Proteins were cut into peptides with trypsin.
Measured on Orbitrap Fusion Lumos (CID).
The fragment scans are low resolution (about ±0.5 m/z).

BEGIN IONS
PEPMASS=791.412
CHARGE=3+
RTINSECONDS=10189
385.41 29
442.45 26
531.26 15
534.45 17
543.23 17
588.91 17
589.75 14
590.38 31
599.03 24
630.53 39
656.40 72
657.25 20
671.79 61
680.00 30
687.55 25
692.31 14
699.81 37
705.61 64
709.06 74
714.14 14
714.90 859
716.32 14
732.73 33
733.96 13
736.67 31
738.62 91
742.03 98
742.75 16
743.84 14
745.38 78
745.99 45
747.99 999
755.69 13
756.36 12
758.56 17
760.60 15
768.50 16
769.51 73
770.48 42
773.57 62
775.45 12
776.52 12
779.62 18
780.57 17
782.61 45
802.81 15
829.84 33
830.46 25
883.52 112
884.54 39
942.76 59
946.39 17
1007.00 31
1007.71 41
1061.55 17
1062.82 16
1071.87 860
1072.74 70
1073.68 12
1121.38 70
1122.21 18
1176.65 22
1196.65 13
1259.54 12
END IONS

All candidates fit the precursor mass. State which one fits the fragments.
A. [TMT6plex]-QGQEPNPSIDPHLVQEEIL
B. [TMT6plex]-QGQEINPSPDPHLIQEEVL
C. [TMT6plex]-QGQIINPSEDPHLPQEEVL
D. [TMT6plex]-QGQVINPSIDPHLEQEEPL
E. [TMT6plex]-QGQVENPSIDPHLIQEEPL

C, sequence [TMT6plex]-QGQIINPSEDPHLPQEEVL.

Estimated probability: 99%
Fragment assignments:
| m/z | ion |
|---|---|
| 599.03 | b9++ |
| 745.38 | y13++ |
| 769.51 | b5 |
| 770.48 | b5 13C |
| 773.57 | b12++ |
| 883.52 | b6 |
| 884.54 | b6 13C |
| 942.76 | b15++ |
| 1007.00 | b16++ |
| 1071.87 | b17++ |
| 1176.65 | y10 |